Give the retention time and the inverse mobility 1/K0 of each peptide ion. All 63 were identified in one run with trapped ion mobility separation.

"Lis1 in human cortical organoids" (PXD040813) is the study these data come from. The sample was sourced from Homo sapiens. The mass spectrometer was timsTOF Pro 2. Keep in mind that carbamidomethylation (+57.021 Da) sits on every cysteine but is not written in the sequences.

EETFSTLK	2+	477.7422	22.4	0.795
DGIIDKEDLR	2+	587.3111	28.3	0.898
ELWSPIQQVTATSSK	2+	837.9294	58.6	1.027
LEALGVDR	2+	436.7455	25.5	0.767
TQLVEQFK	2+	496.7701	28.7	0.805
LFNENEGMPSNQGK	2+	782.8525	29.2	0.972
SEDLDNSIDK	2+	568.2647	17.4	0.846
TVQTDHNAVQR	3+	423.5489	3.9	0.723
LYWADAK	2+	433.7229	28.9	0.777
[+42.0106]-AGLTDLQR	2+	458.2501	42.5	0.788
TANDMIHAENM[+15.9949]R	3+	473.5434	12.0	0.755
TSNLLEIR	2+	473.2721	37.0	0.792
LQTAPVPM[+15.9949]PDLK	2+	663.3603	41.4	0.903
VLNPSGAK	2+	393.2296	6.9	0.709
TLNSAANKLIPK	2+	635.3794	29.7	0.941
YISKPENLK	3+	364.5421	11.5	0.725
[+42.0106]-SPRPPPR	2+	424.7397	4.2	0.732
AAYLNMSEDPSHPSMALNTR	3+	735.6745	47.5	0.873
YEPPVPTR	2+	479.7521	23.7	0.780
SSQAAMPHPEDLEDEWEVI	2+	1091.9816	72.0	1.142
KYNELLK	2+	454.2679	12.6	0.792
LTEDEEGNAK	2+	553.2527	4.2	0.824
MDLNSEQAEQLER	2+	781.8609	36.7	0.943
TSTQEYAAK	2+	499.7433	3.8	0.810
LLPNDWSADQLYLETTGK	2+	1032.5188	68.8	1.131
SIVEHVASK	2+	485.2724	8.9	0.801
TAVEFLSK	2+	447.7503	32.6	0.742
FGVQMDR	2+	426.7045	23.8	0.729
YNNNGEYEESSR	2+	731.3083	7.9	0.947
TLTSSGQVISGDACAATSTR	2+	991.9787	35.3	1.131
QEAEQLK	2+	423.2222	3.6	0.765
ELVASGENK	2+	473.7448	7.3	0.807
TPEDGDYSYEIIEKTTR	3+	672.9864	45.2	0.891
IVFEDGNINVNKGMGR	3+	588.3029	42.5	0.828
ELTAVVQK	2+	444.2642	18.3	0.761
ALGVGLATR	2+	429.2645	29.4	0.764
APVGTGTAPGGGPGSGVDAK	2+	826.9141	21.4	1.003
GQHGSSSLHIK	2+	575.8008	3.9	0.865
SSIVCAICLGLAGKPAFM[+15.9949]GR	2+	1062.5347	80.5	1.160
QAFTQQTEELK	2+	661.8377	24.8	0.924
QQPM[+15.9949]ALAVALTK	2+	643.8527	41.8	0.920
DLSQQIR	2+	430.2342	18.7	0.760
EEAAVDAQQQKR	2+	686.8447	4.0	0.962
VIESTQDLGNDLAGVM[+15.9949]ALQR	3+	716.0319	59.6	0.933
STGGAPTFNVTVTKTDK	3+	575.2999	30.8	0.798
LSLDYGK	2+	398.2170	21.2	0.711
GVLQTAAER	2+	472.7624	16.0	0.797
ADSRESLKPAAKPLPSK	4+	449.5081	12.2	0.789
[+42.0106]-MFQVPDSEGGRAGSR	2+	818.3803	45.8	1.022
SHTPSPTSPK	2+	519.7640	3.7	0.832
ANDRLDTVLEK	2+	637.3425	25.9	0.907
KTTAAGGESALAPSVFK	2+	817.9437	35.1	1.020
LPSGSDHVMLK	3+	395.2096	22.2	0.715
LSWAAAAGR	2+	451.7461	28.8	0.767
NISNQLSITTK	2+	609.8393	32.2	0.870
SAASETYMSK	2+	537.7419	9.7	0.802
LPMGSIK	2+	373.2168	22.1	0.702
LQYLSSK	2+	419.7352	17.0	0.763
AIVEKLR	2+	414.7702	11.7	0.781
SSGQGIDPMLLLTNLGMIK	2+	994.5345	100.7	1.139
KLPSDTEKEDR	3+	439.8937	3.7	0.760
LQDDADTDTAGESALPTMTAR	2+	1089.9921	45.3	1.175
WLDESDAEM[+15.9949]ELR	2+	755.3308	48.4	0.960